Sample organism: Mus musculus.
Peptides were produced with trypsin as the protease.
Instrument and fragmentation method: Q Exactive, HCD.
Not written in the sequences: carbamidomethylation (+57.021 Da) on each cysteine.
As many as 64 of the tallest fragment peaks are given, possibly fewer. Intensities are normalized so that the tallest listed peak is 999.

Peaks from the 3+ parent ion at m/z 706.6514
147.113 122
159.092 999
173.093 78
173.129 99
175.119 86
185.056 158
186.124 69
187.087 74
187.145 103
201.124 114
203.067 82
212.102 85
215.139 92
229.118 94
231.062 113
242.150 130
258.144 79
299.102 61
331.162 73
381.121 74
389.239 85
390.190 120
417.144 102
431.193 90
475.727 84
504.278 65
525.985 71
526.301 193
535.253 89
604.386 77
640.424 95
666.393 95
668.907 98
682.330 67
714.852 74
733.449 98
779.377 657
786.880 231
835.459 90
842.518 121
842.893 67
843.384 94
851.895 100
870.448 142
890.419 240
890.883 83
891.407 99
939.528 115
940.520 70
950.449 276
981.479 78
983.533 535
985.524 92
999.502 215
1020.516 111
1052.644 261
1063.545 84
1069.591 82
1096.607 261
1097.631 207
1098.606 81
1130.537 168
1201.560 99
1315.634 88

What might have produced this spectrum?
{"DDWESGLNAMECALHLEK": 0.99}

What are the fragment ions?
y(1) 147.113 | imm(W) 159.092 | a(2) 203.067 | b(2) 231.062 | y(2)-H2O 258.144 | y(3) 389.239 | b(3) 417.144 | y(4) 526.301 | y(12)^2 714.852 | y(14)^2 786.880 | y(15)-NH3^2 842.893 | y(7) 870.448 | y(8)-H2O 981.479 | y(8) 999.502 | y(9) 1130.537 | y(10) 1201.560 | y(11) 1315.634
Likely co-fragmented peptide: KGPNIVGPYGILQPFADAMK (3+), giving b(2) 186.124 | y(5) 535.253 | b(7) 666.393 | y(7) 779.377 | b(10) 983.533 | y(9) 1020.516